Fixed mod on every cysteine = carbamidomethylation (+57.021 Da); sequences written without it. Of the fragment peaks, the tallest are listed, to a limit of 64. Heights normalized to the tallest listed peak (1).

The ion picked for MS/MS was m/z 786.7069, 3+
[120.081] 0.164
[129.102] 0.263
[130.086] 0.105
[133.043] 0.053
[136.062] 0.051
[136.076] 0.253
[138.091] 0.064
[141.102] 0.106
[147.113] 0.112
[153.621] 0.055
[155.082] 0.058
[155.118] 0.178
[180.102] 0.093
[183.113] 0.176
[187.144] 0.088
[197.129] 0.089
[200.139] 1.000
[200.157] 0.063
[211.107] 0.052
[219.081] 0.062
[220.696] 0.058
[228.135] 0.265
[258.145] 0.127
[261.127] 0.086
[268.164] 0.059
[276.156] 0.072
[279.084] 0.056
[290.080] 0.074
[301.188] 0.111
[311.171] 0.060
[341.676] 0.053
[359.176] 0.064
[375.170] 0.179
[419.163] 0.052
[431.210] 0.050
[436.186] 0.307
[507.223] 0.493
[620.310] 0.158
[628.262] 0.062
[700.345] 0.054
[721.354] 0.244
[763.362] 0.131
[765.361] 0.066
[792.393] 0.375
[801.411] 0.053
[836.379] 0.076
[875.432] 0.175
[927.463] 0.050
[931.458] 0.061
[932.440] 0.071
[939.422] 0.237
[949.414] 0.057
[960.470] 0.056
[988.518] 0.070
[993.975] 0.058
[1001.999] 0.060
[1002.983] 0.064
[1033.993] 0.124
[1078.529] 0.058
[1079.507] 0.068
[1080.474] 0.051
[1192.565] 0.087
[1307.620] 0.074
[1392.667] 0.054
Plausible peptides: {"NLM[+15.9949]MTRPAFGGNLM[+15.9949]ATIACEK": "tentative, 60%", "NLMM[+15.9949]TRPAFGGNLM[+15.9949]ATIACEK": "speculative, 35%"}
The site of the modification is ambiguous.
Measured neutral mass: 2357.099 Da
Fragment matches (best match): imm. F = 120.081, y1-H2O = 129.102, y1-NH3 = 130.086, imm. C(cam) = 133.043, y1 = 147.113, a2 = 200.139, b2-NH3 = 211.107, int(M[+15.9949]A) = 219.081, b2 = 228.135, y2-H2O = 258.145, int(LM[+15.9949]) = 261.127, y2 = 276.156, int(M[+15.9949]M) = 279.084, int(CE) = 290.080, b3-CH4SO = 311.171, b3 = 375.170, y3-NH3 = 419.163, y3 = 436.186, y4 = 507.223, y5 = 620.310, y6 = 721.354, b6 = 763.362, y7 = 792.393, y8-CH4SO = 875.432, b8 = 931.458, y8 = 939.422, y9-CH4SO = 988.518, b9 = 1078.529, b11 = 1192.565

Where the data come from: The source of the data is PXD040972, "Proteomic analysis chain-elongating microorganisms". Sample details: organism: Clostridium kluyveri-dominated enrichment culture; material: cell pellet; medium: mineral medium. Protease: trypsin. Peptides were fragmented with HCD and the spectra were recorded on Q Exactive.